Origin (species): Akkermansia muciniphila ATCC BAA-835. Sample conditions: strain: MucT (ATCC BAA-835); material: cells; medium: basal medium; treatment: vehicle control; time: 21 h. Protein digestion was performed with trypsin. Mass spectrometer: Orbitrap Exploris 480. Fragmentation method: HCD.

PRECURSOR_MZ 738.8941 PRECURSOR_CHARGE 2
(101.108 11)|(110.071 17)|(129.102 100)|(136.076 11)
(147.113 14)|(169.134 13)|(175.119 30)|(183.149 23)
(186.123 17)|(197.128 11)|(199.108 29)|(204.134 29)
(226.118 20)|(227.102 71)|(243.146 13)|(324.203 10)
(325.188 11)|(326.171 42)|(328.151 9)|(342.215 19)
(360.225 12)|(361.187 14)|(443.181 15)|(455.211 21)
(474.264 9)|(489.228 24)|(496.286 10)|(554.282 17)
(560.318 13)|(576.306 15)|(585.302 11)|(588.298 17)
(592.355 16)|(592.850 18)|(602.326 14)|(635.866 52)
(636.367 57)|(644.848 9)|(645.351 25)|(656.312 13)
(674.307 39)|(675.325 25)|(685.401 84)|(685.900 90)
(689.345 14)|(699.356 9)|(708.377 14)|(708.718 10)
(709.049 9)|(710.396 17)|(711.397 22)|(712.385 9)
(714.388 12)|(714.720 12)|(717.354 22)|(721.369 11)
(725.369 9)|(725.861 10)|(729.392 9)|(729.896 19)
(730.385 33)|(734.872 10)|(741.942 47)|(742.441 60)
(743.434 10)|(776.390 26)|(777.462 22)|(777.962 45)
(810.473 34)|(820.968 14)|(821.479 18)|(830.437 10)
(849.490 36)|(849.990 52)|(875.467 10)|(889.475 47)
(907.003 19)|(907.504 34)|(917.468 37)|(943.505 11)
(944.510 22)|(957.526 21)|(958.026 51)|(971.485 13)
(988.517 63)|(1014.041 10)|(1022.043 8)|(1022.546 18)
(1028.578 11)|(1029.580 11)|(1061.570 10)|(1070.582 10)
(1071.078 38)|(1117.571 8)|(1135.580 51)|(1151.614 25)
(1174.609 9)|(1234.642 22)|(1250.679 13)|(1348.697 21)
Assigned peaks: y1 (147.113) | y2 (204.134) | y4 (360.225) | y5 (474.264) | y6 (602.326) | y7 (717.354) | y8 (830.437) | y9 (917.468) | y10 (988.517) | y11 (1135.580) | y12 (1234.642) | y13 (1348.697) | b2 (243.146) | b3 (342.215) | b5 (560.318) | b8 (875.467) | b10 (1117.571) | y1-H2O (129.102) | y2-H2O (186.123) | y6-NH3 (585.302) | y7-H2O (699.356) | y10-NH3 (971.485) | b2-NH3 (226.118) | b3-H2O (324.203) | b3-NH3 (325.188) | a1 (101.108) | parent-H2O++ (729.896) | parent-NH3++ (730.385) | internal-NVF (361.187)
Peptide: KNVFASIDQNGVGK
Match probability: 0.99
Error: +0.3 ppm | Protein: Pyruvate, phosphate dikinase (Amuc_1974, B2UNS1) | Organism: Akkermansia muciniphila | Neutral mass: 1475.774 Da | Order taken from the database: G11-V12